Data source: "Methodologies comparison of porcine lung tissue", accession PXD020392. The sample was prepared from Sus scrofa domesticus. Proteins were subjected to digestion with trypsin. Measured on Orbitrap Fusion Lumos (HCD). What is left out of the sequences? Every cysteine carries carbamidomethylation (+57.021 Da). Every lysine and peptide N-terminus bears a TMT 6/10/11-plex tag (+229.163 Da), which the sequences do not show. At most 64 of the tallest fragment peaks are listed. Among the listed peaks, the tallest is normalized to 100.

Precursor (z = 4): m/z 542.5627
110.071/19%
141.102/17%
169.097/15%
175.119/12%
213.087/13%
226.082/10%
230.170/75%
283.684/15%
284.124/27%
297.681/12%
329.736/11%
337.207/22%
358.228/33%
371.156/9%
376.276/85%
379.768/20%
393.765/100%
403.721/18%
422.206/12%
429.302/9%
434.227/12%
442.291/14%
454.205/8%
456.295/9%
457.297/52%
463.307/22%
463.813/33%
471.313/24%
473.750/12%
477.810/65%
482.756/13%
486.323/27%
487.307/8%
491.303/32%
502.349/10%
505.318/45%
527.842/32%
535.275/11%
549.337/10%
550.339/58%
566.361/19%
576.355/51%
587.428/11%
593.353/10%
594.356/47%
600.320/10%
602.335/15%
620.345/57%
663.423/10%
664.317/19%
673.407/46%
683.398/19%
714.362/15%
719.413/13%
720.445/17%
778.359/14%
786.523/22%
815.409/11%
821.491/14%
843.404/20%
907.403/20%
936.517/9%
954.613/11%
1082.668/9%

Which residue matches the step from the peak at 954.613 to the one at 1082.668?
Peak-to-peak difference 128.055; matches glutamine (Q), residue mass 128.059.

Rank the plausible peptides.
- KAQPAQPADEPAEK - very high

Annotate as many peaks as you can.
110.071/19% ?
141.102/17% ?
169.097/15% ?
175.119/12% ?
213.087/13% ?
226.082/10% ?
230.170/75% tag ion
283.684/15% ?
284.124/27% internal-PAD
297.681/12% ?
329.736/11% b2++
337.207/22% y4++
358.228/33% ?
371.156/9% ?
376.276/85% y1+
379.768/20% ?
393.765/100% b3++
403.721/18% ?
422.206/12% ?
429.302/9% ?
434.227/12% ?
442.291/14% b4++
454.205/8% ?
456.295/9% ?
457.297/52% ?
463.307/22% ?
463.813/33% ?
471.313/24% ?
473.750/12% ?
477.810/65% b5++
482.756/13% ?
486.323/27% ?
487.307/8% y2-H2O+
491.303/32% ?
502.349/10% ?
505.318/45% y2+
527.842/32% ?
535.275/11% ?
549.337/10% ?
550.339/58% ?
566.361/19% ?
576.355/51% y3+
587.428/11% b1+
593.353/10% ?
594.356/47% ?
600.320/10% ?
602.335/15% ?
620.345/57% ?
663.423/10% ?
664.317/19% ?
673.407/46% y4+
683.398/19% b9++
714.362/15% ?
719.413/13% ?
720.445/17% ?
778.359/14% ?
786.523/22% b3+
815.409/11% ?
821.491/14% ?
843.404/20% ?
907.403/20% ?
936.517/9% ?
954.613/11% b5+
1082.668/9% b6+
Another precursor seems to contribute: GM[Oxidation]TENEVEDK, charge 3, m/z 542.61; its peaks: b2+ 434.23, y2+ 491.30, b3+ 535.28, y3+ 620.35, b4+ 664.32, y4+ 719.41, b5+ 778.36, b6+ 907.40